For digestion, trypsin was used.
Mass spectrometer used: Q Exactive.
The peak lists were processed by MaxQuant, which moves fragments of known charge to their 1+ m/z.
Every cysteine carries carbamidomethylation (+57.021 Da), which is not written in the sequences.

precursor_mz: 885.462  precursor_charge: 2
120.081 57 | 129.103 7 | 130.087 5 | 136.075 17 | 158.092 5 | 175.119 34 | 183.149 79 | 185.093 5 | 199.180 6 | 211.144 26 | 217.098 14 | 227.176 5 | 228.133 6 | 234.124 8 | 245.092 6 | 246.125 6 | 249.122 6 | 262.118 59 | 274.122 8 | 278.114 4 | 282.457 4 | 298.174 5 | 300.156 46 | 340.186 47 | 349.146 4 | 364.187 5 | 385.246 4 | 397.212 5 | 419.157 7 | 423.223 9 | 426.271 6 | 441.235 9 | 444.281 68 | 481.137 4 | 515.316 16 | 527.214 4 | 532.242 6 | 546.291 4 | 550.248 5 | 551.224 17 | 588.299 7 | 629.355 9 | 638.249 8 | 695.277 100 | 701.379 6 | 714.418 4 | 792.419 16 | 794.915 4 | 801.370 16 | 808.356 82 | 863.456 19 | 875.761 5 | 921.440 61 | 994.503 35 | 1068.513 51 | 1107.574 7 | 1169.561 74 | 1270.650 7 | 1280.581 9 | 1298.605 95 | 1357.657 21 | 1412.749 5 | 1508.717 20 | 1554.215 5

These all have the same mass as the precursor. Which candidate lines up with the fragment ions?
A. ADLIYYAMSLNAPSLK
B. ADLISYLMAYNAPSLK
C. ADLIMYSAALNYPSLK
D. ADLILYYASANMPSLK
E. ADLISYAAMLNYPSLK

Answer: B, ADLISYLMAYNAPSLK. Matched b and y ion counts: 6 for A, 10 for B, 4 for C, 4 for D and 6 for E.

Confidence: firm
Identified fragments:
mz,ion
129.103,y1-H2O+
130.087,y1-NH3+
136.075,immonium Y
298.174,int. PSL
300.156,b3+
349.146,int. AYN
364.187,int. ISY
423.223,y8-H2O++
426.271,y4-H2O+
444.281,y4+
515.316,y5+
629.355,y6+
792.419,y7+
863.456,y8+
994.503,y9+
1107.574,y10+
1270.650,y11+
1357.657,y12+